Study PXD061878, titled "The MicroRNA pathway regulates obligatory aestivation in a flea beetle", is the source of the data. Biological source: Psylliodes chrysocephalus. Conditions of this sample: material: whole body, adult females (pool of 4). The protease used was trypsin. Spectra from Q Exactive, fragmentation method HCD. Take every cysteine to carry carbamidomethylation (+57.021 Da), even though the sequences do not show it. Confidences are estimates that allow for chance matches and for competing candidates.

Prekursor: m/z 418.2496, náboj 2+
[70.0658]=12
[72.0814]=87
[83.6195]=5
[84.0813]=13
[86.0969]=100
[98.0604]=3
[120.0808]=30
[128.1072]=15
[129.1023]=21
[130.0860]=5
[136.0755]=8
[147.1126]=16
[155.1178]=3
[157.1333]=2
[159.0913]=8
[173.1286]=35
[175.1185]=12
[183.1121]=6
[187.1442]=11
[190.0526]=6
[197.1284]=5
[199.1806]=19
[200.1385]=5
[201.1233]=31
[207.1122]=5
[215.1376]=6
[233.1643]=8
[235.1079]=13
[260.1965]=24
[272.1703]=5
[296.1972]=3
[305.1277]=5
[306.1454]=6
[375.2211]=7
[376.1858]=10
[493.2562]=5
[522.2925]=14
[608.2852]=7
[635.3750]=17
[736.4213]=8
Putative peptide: VTIFDLK - 0.99
Modifications: none; Monoisotopic mass: 834.4851 Da; Matched intensity: 75%; Bond coverage: 6 of 6; Source protein: Small-subunit processome Utp12 domain-containing protein (PSYICH_LOCUS9016, A0A9P0CYP3); Location: 37-43; Observed mass: 834.485 Da
Labelled peaks: 147.1126 [y1]; 260.1965 [y2]; 375.2211 [y3]; 522.2925 [y4]; 635.3750 [y5]; 736.4213 [y6]; 201.1233 [b2]; 129.1023 [y1-H2O]; 130.0860 [y1-NH3]; 183.1121 [b2-H2O]; 296.1972 [b3-H2O]; 173.1286 [a2]; 187.1442 [internal TI-CO]; 197.1284 [internal TI-H2O]; 215.1376 [internal TI]; 376.1858 [internal IFD]; 72.0814 [immonium V]; 84.0813 [immonium K-NH3]; 86.0969 [immonium L/I]; 120.0808 [immonium F]